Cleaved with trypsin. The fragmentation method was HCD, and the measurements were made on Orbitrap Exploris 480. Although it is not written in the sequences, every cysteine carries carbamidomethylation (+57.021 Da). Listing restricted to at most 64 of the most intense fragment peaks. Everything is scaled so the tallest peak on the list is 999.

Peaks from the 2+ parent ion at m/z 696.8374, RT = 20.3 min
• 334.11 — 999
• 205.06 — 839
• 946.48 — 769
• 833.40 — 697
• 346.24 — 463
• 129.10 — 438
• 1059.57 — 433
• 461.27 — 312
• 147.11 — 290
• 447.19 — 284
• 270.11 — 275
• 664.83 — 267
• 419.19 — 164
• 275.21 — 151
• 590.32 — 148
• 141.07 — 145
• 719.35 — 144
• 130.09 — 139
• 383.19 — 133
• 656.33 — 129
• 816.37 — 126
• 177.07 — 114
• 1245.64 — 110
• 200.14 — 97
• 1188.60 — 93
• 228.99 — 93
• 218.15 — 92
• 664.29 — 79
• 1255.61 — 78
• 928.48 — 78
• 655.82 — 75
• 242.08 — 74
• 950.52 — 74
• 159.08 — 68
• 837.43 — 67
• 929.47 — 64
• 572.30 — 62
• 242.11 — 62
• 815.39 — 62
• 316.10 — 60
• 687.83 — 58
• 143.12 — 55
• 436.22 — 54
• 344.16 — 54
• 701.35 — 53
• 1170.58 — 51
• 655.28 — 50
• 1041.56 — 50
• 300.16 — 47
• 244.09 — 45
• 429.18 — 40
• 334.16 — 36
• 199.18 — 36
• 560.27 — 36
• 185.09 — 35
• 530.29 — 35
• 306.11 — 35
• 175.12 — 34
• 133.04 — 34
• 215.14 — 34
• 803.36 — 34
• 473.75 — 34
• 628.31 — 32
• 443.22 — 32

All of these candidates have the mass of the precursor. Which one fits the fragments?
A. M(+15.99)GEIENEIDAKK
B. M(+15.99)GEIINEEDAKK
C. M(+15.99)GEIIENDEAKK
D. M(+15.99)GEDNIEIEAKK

Candidate B: M(+15.99)GEIINEEDAKK.

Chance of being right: 99%
Ion assignments: 147.11 (y1), 275.21 (y2), 346.24 (y3), 461.27 (y4), 590.32 (y5), 719.35 (y6), 833.40 (y7), 946.48 (y8), 473.75 (y8^2), 1059.57 (y9), 530.29 (y9^2), 1188.60 (y10), 1245.64 (y11), 205.06 (b2), 334.11 (b3), 447.19 (b4), 560.27 (b5), 803.36 (b7), 129.10 (y1-H2O), 130.09 (y1-NH3), 572.30 (y5-H2O), 701.35 (y6-H2O), 815.39 (y7-H2O), 816.37 (y7-NH3), 928.48 (y8-H2O), 1041.56 (y9-H2O), 141.07 (b2-CH4SO), 270.11 (b3-CH4SO), 316.10 (b3-H2O), 383.19 (b4-CH4SO), 429.18 (b4-H2O), 177.07 (a2), 306.11 (a3), 419.19 (a4), 687.83 (precursor-H2O^2), 200.14 (internal-AK), 244.09 (internal-NE), 300.16 (internal-GEI)